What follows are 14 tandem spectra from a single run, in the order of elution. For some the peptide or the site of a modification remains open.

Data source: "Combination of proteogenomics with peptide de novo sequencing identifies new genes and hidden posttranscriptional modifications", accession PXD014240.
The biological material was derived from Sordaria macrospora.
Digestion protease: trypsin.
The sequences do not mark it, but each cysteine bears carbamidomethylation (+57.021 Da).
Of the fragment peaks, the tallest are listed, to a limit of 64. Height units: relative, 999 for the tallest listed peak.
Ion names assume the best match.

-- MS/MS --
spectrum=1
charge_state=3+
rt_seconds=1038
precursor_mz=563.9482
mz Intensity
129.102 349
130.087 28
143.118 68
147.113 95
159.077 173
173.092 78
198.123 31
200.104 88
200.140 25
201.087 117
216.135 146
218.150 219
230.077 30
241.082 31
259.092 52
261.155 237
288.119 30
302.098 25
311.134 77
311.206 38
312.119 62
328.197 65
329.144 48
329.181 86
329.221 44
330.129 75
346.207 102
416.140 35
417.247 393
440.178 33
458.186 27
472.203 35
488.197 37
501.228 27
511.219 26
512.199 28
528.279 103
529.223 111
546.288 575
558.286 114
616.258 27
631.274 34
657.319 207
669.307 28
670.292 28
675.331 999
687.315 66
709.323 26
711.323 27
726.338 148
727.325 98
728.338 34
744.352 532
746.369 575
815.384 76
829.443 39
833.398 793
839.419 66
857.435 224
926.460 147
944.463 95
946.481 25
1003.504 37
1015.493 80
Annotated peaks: 129.10 [y_1-H2O+] | 130.09 [y_1-NH3+] | 147.11 [y_1+] | 159.08 [int(SA)] | 173.09 [int(AE-CO)] | 198.12 [b_2-H2O+] | 200.10 [int(AQ)] | 200.14 [y_2-H2O+] | 201.09 [int(AE)] | 216.14 [b_2+] | 218.15 [y_2+] | 230.08 [int(ND)] | 241.08 [int(EE-H2O)] | 259.09 [int(EE)] | 288.12 [int(SAE)] | 302.10 [int(DEG)] | 311.13 [int(EAQ-H2O)] | 311.21 [b_3-H2O+] | 312.12 [int(AEE-H2O)] | 328.20 [y_3-H2O+] | 329.14 [int(EAQ)] | 329.18 [y_3-NH3+] | 329.22 [b_3+] | 330.13 [int(AEE)] | 346.21 [y_3+] | 416.14 [int(NDEG)] | 417.25 [y_4+] | 458.19 [int(EEAQ)] | 472.20 [int(INDE)] | 528.28 [y_5-H2O+] | 546.29 [y_5+] | 558.29 [b_5+] | 657.32 [y_6-H2O+] | 675.33 [y_6+] | 726.34 [b_7-H2O+] | 727.33 [b_7-NH3+] | 728.34 [b_14-NH3++] | 744.35 [b_7+] | 746.37 [y_7+] | 815.38 [y_8-H2O+] | 829.44 [a_8+] | 833.40 [y_8+] | 839.42 [b_8-H2O+] | 857.44 [b_8+] | 926.46 [b_9-H2O+] | 944.46 [b_9+] | 946.48 [y_9+] | 1003.50 [y_10+] | 1015.49 [b_10+]
Proposed sequence: SKINDEGLSAEEAQAK (confident)
Mass error: +0.6 ppm | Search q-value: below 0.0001 | From protein: ACB domain-containing protein (SMACR_01001, A0A8S8ZKQ8) | Position in protein: 60-75

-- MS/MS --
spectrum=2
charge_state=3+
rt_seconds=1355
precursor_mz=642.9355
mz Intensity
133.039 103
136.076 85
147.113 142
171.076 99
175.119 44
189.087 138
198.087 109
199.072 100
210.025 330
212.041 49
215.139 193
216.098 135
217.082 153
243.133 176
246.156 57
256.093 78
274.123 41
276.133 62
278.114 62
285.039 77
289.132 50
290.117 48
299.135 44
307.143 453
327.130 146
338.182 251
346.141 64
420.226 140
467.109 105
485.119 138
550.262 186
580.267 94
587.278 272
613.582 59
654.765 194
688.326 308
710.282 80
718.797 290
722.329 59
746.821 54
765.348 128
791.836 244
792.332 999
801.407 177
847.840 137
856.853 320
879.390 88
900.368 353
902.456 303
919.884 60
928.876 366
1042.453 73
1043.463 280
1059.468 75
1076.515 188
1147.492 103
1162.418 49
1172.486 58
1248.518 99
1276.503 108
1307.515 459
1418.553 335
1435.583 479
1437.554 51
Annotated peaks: 147.11 [y_1+] | 198.09 [b_3-H2O+] | 216.10 [b_3+] | 289.13 [y_2-H2O+] | 290.12 [y_2-NH3+] | 307.14 [y_2+] | 327.13 [b_4-H2O+] | 420.23 [y_3+] | 580.27 [y_4+] | 722.33 [y_6+] | 791.84 [y_13++] | 847.84 [y_14-NH3++] | 1147.49 [y_10+] | 1276.50 [b_12+] | 1307.52 [y_11+] | 1418.55 [y_12-NH3+] | 1435.58 [y_12+]
Proposed sequence: AGSEFQCGRD(-h2o)DAACLCK (possible) or AGSEFQCGRDD(-h2o)AACLCK (possible)
From protein: CFEM domain-containing protein (SMACR_07261, A0A8S8ZM81) | Position in protein: 39-55

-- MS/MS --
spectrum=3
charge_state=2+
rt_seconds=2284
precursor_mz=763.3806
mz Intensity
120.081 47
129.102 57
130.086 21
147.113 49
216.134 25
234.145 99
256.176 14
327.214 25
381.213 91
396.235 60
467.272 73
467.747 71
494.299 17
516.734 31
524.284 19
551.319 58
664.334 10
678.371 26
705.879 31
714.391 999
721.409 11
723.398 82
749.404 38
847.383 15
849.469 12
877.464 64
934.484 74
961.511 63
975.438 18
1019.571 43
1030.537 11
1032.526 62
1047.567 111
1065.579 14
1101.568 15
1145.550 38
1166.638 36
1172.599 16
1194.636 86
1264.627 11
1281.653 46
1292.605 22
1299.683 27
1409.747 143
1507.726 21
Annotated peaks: 120.08 [Imm-F] | 129.10 [y_1-H2O+] | 130.09 [y_1-NH3+] | 147.11 [y_1+] | 216.13 [y_2-H2O+] | 234.15 [y_2+] | 256.18 [b_2+] | 327.21 [b_3+] | 381.21 [y_3+] | 396.24 [b_4-H3PO4+] | 467.27 [b_5-H3PO4+] | 467.75 [b_10-H3PO4++] | 494.30 [y_4+] | 516.73 [b_10++] | 524.28 [b_11-H3PO4++] | 551.32 [y_5+] | 678.37 [b_7-H3PO4+] | 714.39 [precursor-H3PO4++] | 749.40 [b_8-H3PO4+] | 847.38 [b_8+] | 877.46 [b_9-H3PO4+] | 934.48 [b_10-H3PO4+] | 961.51 [y_9+] | 975.44 [b_9+] | 1047.57 [b_11-H3PO4+] | 1101.57 [y_11-H3PO4+] | 1145.55 [b_11+] | 1172.60 [y_12-H3PO4+] | 1194.64 [b_12-H3PO4+] | 1264.63 [a_12+] | 1292.61 [b_12+]
Proposed sequence: RVAS(ph)APNAQGLFSK (confident)
Mass error: +1.1 ppm | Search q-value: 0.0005 | From protein: non-specific serine/threonine protein kinase (SMACR_02481, A0A8S8ZI17) | Position in protein: 143-156

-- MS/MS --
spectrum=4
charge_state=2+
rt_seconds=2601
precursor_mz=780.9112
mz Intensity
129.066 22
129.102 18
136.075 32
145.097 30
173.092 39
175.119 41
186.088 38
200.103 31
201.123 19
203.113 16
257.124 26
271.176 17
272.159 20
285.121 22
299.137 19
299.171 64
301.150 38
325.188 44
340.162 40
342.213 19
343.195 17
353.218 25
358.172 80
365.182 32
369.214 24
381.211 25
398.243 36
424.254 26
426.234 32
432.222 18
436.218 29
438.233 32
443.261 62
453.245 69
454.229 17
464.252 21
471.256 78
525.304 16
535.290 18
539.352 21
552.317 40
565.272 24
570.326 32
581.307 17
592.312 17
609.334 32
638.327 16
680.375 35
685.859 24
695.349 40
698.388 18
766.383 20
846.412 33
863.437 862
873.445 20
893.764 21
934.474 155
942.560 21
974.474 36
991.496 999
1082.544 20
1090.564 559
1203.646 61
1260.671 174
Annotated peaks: 129.07 [int(GA)] | 145.10 [a_2+] | 173.09 [b_2+] | 175.12 [y_1+] | 186.09 [int(QG)] | 200.10 [int(AQ)] | 257.12 [int(AQG)] | 299.17 [int(QGL)] | 301.15 [b_3+] | 325.19 [int(VGAP)] | 340.16 [b_4-H2O+] | 358.17 [b_4+] | 398.24 [int(QGLV)] | 432.22 [y_9++] | 443.26 [a_5+] | 453.25 [b_5-H2O+] | 454.23 [b_5-NH3+] | 471.26 [b_5+] | 552.32 [b_6-H2O+] | 570.33 [b_6+] | 581.31 [y_5+] | 609.33 [b_7-H2O+] | 638.33 [y_6+] | 680.38 [b_8-H2O+] | 685.86 [y_15-H2O++] | 695.35 [y_7+] | 698.39 [b_8+] | 766.38 [y_8+] | 846.41 [y_9-NH3+] | 863.44 [y_9+] | 934.47 [y_10+] | 974.47 [y_11-NH3+] | 991.50 [y_11+] | 1090.56 [y_12+] | 1203.65 [y_13+] | 1260.67 [y_14+]
Proposed sequence: TAQGLVGAPAGGFTSAR (likely)

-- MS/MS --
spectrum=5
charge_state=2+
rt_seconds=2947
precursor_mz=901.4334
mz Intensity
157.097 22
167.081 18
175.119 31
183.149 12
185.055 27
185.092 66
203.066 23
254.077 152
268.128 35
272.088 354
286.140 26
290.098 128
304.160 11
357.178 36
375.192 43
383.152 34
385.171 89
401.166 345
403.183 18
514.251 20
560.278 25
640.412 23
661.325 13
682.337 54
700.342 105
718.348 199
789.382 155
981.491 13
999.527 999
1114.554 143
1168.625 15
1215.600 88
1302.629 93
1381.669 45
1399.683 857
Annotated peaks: 157.10 [int(PS-CO)] | 167.08 [int(PS-H2O)] | 175.12 [y_1+] | 185.06 [b_2-H2O+] | 185.09 [int(PS)] | 203.07 [b_2+] | 268.13 [int(PST-H2O)] | 272.09 [b_3-H2O+] | 286.14 [int(PST)] | 290.10 [b_3+] | 304.16 [y_2+] | 385.17 [b_4-H2O+] | 401.17 [int(PSTD)] | 403.18 [b_4+] | 560.28 [y_5+] | 661.33 [y_6+] | 700.34 [y_14++] | 718.35 [y_7+] | 789.38 [y_8+] | 999.53 [y_10+] | 1114.55 [y_11+] | 1215.60 [y_12+] | 1302.63 [y_13+] | 1381.67 [y_14-H2O+] | 1399.68 [y_14+]
Proposed sequence: DSSLPSTDPLAGTNAAER (confident)
Mass error: +1.8 ppm | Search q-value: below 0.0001 | From protein: Chalcone isomerase domain-containing protein (SMACR_03921, A0A8S8ZZH1) | Position in protein: 98-115

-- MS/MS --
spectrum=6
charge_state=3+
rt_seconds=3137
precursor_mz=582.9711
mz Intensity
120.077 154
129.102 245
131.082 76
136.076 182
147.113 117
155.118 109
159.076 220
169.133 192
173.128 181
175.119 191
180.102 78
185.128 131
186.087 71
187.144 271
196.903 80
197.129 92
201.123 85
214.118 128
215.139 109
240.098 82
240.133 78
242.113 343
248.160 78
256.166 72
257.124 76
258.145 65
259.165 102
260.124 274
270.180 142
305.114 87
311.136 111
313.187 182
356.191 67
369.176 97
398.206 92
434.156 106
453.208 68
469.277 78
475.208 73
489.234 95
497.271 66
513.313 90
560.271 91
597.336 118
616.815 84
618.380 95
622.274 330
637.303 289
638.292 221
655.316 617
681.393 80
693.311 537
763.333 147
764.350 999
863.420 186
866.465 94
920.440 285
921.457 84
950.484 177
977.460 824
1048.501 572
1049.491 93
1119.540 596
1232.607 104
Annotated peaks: 131.08 [a_2+] | 159.08 [b_2+] | 173.13 [int(TV-CO)] | 175.12 [y_1+] | 185.13 [int(IA)] | 186.09 [int(AGG)] | 201.12 [int(TV)] | 214.12 [int(GGV)] | 240.13 [int(GTV-H2O)] | 242.11 [b_3-H2O+] | 256.17 [int(VGV)] | 257.12 [int(AAGG)] | 258.15 [int(GTV)] | 260.12 [b_3+] | 270.18 [int(GVI)] | 313.19 [int(IAAG)] | 398.21 [b_5-H2O+] | 475.21 [y_3+] | 489.23 [y_9++] | 497.27 [b_6-H2O+] | 560.27 [y_11++] | 616.82 [y_12++] | 622.27 [y_4+] | 681.39 [b_8-H2O+] | 693.31 [y_5+] | 764.35 [y_6+] | 863.42 [y_7+] | 866.47 [b_11-H2O+] | 920.44 [y_8+] | 977.46 [y_9+] | 1048.50 [y_10+] | 1119.54 [y_11+]
Proposed sequence: TGTVGVIAAGGVAAFM(diox)HR (probable)
Mass error: +1.8 ppm | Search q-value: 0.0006 | From protein: DUF676 domain-containing protein (SMACR_07853, A0A8S8ZFI6) | Position in protein: 218-235

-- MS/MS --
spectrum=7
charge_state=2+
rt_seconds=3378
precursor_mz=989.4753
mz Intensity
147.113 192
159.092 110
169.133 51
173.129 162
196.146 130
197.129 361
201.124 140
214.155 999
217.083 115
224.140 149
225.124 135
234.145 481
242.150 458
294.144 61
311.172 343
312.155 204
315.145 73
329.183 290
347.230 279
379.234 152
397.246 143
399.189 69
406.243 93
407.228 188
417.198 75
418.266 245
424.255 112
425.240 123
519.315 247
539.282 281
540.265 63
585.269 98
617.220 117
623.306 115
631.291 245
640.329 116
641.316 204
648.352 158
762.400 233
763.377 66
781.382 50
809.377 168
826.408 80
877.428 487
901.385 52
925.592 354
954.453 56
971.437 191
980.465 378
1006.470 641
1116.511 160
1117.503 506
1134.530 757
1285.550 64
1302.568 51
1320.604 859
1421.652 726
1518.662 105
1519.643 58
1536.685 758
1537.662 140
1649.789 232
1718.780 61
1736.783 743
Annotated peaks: 147.11 [y_1+] | 159.09 [Imm-W] | 173.13 [int(IS-CO)] | 201.12 [int(IS)] | 214.16 [a_2+] | 217.08 [int(DT)] | 224.14 [b_2-H2O+] | 225.12 [b_2-NH3+] | 234.15 [y_2+] | 242.15 [b_2+] | 311.17 [b_3-H2O+] | 312.16 [b_3-NH3+] | 315.15 [int(WQ)] | 329.18 [b_3+] | 347.23 [y_3+] | 417.20 [int(SIDT)] | 418.27 [y_4+] | 424.26 [b_4-H2O+] | 425.24 [b_4-NH3+] | 519.32 [y_5+] | 539.28 [b_5-H2O+] | 540.27 [b_5-NH3+] | 640.33 [b_6-H2O+] | 641.32 [b_6-NH3+] | 648.35 [y_6+] | 762.40 [y_7+] | 826.41 [b_7-H2O+] | 877.43 [y_8+] | 980.47 [precursor-H2O++] | 1006.47 [y_9+] | 1116.51 [y_10-H2O+] | 1117.50 [y_10-NH3+] | 1134.53 [y_10+] | 1320.60 [y_11+] | 1421.65 [y_12+] | 1518.66 [y_13-H2O+] | 1519.64 [y_13-NH3+] | 1536.69 [y_13+] | 1718.78 [y_15-H2O+] | 1736.78 [y_15+]
Proposed sequence: QISIDTWQEN(deam)NETALSK (likely) or QISIDTWQENN(deam)ETALSK (unlikely)
From protein: P-loop containing nucleoside triphosphate hydrolase protein (SMACR_08099, A0A8S8ZKT5) | Position in protein: 219-235

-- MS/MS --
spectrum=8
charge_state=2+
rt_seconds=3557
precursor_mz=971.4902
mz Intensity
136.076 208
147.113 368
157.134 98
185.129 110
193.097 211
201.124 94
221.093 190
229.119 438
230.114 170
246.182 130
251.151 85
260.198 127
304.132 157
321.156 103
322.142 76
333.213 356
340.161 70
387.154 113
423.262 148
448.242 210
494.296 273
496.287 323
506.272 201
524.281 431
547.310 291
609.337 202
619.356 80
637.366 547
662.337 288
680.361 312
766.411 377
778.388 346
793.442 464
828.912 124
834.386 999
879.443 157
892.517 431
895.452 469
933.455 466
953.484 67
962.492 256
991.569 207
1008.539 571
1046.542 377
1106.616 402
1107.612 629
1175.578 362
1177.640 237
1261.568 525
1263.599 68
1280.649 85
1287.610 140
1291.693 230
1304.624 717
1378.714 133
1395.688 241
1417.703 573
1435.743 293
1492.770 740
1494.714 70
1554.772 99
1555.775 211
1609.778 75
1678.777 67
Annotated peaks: 147.11 [y_1+] | 157.13 [a_2+] | 185.13 [b_2+] | 246.18 [y_2+] | 251.15 [int(HL)] | 333.21 [y_3+] | 340.16 [int(TTH)] | 387.15 [int(VGDD)] | 448.24 [y_4+] | 496.29 [a_5+] | 506.27 [b_5-H2O+] | 524.28 [b_5+] | 547.31 [y_5+] | 619.36 [b_6-H2O+] | 637.37 [b_6+] | 662.34 [y_6+] | 766.41 [b_7+] | 834.39 [y_8+] | 895.45 [b_8+] | 933.46 [y_9+] | 962.49 [precursor-NH3++] | 1008.54 [b_9+] | 1046.54 [y_10+] | 1107.61 [b_10+] | 1175.58 [y_11+] | 1287.61 [y_12-NH3+] | 1304.62 [y_12+] | 1417.70 [y_13+] | 1554.77 [y_14+] | 1555.78 [y_14+ iso1]
Proposed sequence: ALTTHLEELVGDDVDSVK at M+1 (probable)
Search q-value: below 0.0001 | From protein: Ran guanine nucleotide release factor (SMACR_05916, A0A8S8ZTW3) | Position in protein: 69-86

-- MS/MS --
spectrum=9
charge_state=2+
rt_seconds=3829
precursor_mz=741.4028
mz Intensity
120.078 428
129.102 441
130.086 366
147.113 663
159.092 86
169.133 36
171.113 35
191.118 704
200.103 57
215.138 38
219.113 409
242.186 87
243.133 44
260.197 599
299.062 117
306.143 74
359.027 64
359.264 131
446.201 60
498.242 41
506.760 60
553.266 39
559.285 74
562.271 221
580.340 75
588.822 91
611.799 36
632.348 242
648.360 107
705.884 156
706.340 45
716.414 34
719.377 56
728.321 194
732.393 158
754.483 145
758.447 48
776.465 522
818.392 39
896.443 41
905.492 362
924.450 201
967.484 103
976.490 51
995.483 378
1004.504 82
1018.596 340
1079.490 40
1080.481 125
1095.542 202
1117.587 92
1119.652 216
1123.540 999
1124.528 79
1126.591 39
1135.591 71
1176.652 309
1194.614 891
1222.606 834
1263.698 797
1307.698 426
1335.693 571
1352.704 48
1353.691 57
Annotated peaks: 120.08 [Imm-F] | 129.10 [y_1-H2O+] | 130.09 [y_1-NH3+] | 147.11 [y_1+] | 171.11 [int(VA)] | 191.12 [a_2+] | 200.10 [int(AQ)] | 215.14 [int(TL)] | 219.11 [b_2+] | 242.19 [y_2-H2O+] | 260.20 [y_2+] | 306.14 [b_3+] | 359.26 [y_3+] | 446.20 [b_5-H2O+] | 559.29 [b_6-H2O+] | 632.35 [y_12++] | 705.88 [y_13++] | 728.32 [b_7+] | 732.39 [precursor-H2O++] | 754.48 [y_7+] | 896.44 [a_9+] | 905.49 [y_8+] | 924.45 [b_9+] | 967.48 [a_10+] | 995.48 [b_10+] | 1018.60 [y_9+] | 1095.54 [a_11+] | 1119.65 [y_10+] | 1123.54 [b_11+] | 1176.65 [y_11+] | 1194.61 [a_12+] | 1222.61 [b_12+] | 1263.70 [y_12+] | 1307.70 [a_13+] | 1335.69 [b_13+]
Proposed sequence: AFSGTLEPVAQVLK plus a sodium ion in place of a proton (+21.982 Da), site not determined (probable)
From protein: non-chaperonin molecular chaperone ATPase (SMACR_04972, A0A8S8ZGD3) | Position in protein: 398-411

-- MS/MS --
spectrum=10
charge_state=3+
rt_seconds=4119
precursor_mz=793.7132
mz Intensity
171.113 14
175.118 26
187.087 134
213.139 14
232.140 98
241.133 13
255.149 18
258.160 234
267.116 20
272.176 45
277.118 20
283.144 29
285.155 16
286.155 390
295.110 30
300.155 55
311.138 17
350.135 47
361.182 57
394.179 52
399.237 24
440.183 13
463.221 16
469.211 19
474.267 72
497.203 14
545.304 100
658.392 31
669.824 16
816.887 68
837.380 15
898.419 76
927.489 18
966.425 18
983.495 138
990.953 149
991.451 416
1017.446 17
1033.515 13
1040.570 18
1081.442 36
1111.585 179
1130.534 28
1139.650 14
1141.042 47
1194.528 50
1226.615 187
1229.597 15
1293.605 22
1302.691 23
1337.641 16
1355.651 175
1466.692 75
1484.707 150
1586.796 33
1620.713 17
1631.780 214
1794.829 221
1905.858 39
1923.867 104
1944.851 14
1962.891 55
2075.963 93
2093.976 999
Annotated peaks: 171.11 [int(LG)] | 175.12 [y_1+] | 232.14 [y_2+] | 258.16 [a_2+] | 277.12 [int(FE)] | 283.14 [int(YF-CO)] | 285.16 [int(GNL)] | 286.16 [b_2+] | 300.16 [int(LGE)] | 311.14 [int(YF)] | 350.14 [int(GEY)] | 361.18 [y_3+] | 399.24 [b_3+] | 440.18 [int(EYF)] | 463.22 [int(LGEY)] | 474.27 [y_4+] | 497.20 [int(GEYF)] | 545.30 [y_5+] | 658.39 [y_6+] | 669.82 [y_13-NH3++] | 983.50 [y_10+] | 990.95 [y_18++] | 1111.59 [y_11+] | 1226.62 [y_12+] | 1337.64 [y_13-H2O+] | 1355.65 [y_13+] | 1466.69 [y_14-H2O+] | 1484.71 [y_14+] | 1631.78 [y_15+] | 1794.83 [y_16+] | 1905.86 [b_17+] | 1923.87 [y_17+] | 1962.89 [y_18-H2O+] | 2075.96 [y_19-H2O+] | 2093.98 [y_19+]
Proposed sequence: VWLGEYFEEDKD(-h2o)GGNLALEGR (probable)
Mass error: -0.0 ppm | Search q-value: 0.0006 | From protein: Phosphoketolase (SMACR_06396, A0A8S8ZI62) | Position in protein: 456-476

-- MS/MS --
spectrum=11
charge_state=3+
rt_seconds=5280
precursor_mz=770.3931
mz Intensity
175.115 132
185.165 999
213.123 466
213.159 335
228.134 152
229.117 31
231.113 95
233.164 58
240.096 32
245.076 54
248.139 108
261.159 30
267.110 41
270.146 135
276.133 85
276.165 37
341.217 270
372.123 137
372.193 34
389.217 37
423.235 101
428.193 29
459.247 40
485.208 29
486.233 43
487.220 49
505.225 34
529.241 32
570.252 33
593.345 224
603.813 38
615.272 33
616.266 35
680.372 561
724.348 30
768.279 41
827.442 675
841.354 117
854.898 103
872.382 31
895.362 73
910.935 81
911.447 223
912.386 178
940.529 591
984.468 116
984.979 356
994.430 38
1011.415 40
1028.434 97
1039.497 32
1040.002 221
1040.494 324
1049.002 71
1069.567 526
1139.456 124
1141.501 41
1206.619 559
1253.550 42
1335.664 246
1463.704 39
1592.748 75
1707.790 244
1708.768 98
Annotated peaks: 185.17 [a_2+] | 213.16 [b_2+] | 228.13 [int(VQ)] | 229.12 [int(LD)] | 233.16 [int(FL-CO)] | 245.08 [int(DE)] | 248.14 [int(QF-CO)] | 261.16 [int(FL)] | 267.11 [int(EH)] | 276.13 [int(QF)] | 276.17 [y_2+] | 341.22 [b_3+] | 389.22 [int(QFL)] | 423.24 [y_3+] | 505.23 [int(FLDE)] | 593.35 [y_5+] | 603.81 [y_10++] | 680.37 [y_6+] | 827.44 [y_7+] | 910.94 [y_15++] | 940.53 [y_8+] | 984.47 [y_16++] | 1039.50 [y_17-H2O++] | 1040.00 [y_17-NH3++] | 1069.57 [y_9+] | 1206.62 [y_10+] | 1335.66 [y_11+] | 1463.70 [y_12+] | 1592.75 [y_13+] | 1707.79 [y_14+]
Proposed sequence: IVQFLDEQEHELFSGLFTR at M+1 (confident)
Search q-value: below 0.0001 | From protein: Protein-lysine N-methyltransferase EFM4 (EFM4, A0A8S8ZIY3) | Position in protein: 64-82

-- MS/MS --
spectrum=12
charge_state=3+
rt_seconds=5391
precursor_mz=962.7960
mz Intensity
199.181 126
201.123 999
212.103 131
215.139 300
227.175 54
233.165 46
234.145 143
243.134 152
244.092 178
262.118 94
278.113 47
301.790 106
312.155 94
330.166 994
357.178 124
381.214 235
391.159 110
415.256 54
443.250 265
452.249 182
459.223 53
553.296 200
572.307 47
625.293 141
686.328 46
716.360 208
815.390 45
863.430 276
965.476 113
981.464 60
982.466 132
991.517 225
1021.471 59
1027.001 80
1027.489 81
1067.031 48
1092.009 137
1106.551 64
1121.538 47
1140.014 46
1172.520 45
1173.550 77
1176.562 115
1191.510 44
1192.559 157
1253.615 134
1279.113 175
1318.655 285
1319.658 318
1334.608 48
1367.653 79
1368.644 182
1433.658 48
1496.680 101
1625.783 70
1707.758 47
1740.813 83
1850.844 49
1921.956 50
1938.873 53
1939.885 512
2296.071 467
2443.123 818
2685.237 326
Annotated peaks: 201.12 [b_2+] | 215.14 [int(LE-CO)] | 234.15 [y_2+] | 243.13 [int(LE)] | 244.09 [int(NE)] | 262.12 [int(FN)] | 312.16 [b_3-H2O+] | 330.17 [b_3+] | 357.18 [int(NEI)] | 381.21 [y_3+] | 391.16 [int(FNE)] | 415.26 [a_4+] | 443.25 [b_4+] | 452.25 [y_4+] | 553.30 [y_5+] | 572.31 [b_5-H2O+] | 716.36 [y_6+] | 815.39 [b_7-H2O+] | 863.43 [y_7+] | 991.52 [y_8+] | 1027.49 [y_17++] | 1092.01 [y_18++] | 1106.55 [y_9+] | 1253.62 [y_10+] | 1279.11 [y_21++] | 1368.64 [y_11+] | 1625.78 [y_13+] | 1740.81 [y_14+]
Proposed sequence: SLELFNEIAEDKEN(deam)FDKFYTAFSK (probable)
Mass error: +0.5 ppm | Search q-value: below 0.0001 | From protein: Histidine kinase/HSP90-like ATPase domain-containing protein (SMACR_04445, A0A8S8ZWW4) | Position in protein: 399-422

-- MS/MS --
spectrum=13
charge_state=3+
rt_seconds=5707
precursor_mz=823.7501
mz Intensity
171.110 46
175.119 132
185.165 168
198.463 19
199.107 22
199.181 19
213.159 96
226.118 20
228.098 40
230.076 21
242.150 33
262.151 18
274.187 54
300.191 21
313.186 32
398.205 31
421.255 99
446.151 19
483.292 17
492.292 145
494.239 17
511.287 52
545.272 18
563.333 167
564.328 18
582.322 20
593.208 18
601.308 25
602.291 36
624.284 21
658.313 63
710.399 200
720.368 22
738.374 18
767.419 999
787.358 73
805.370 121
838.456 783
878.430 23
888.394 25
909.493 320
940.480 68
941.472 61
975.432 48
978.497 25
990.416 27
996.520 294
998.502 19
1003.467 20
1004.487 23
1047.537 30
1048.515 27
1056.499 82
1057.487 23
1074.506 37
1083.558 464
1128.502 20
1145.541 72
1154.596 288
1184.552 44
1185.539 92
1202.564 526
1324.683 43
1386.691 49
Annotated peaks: 175.12 [y_1+] | 185.17 [a_2+] | 199.11 [int(PT)] | 213.16 [b_2+] | 230.08 [int(NN(deam))] | 242.15 [int(AGL)] | 274.19 [y_2+] | 300.19 [b_3+] | 313.19 [int(AAGL)] | 398.21 [int(PTAAG)] | 421.26 [y_3+] | 446.15 [int(SENN(deam))] | 492.29 [y_4+] | 511.29 [int(PTAAGL)] | 563.33 [y_5+] | 710.40 [y_6+] | 767.42 [y_7+] | 787.36 [b_7-H2O+] | 805.37 [b_7+] | 838.46 [y_8+] | 909.49 [y_9+] | 996.52 [y_10+] | 1003.47 [b_9+] | 1056.50 [b_10-H2O+] | 1057.49 [b_10-NH3+] | 1074.51 [b_10+] | 1083.56 [y_11+] | 1145.54 [b_11+] | 1154.60 [y_12+] | 1184.55 [b_12-H2O+] | 1185.54 [b_12-NH3+] | 1202.56 [b_12+] | 1324.68 [y_14+] | 1386.69 [b_14+]
Proposed sequence: IVSENN(deam)FPTAAGLASSAAGFAAFVR (possible) or IVSEN(deam)NFPTAAGLASSAAGFAAFVR (unlikely)
From protein: Diphosphomevalonate decarboxylase (SMACR_03607, A0A8S8ZZ78) | Position in protein: 110-134

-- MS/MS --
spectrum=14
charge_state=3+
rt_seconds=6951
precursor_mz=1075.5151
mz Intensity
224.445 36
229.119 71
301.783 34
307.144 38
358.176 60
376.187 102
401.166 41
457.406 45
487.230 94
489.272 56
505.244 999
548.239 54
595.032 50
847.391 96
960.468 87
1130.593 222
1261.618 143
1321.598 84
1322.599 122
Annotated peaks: 229.12 [b_2+] | 307.14 [y_2+] | 358.18 [b_3-H2O+] | 376.19 [b_3+] | 401.17 [int(IN(deam)GD)] | 487.23 [y_4-H2O+] | 489.27 [b_4+] | 505.24 [y_4+] | 847.39 [y_7+] | 1130.59 [y_10+] | 1261.62 [y_11+] | 1321.60 [b_12+] | 1322.60 [b_12+ iso1]
Proposed sequence: EVFIN(deam)GDPEYGVWTAGQVMGLINDIPTCK (probable)
Mass error: +0.9 ppm | From protein: 2-nitropropane dioxygenase (SMACR_03439, A0A8S8ZP41) | Position in protein: 275-303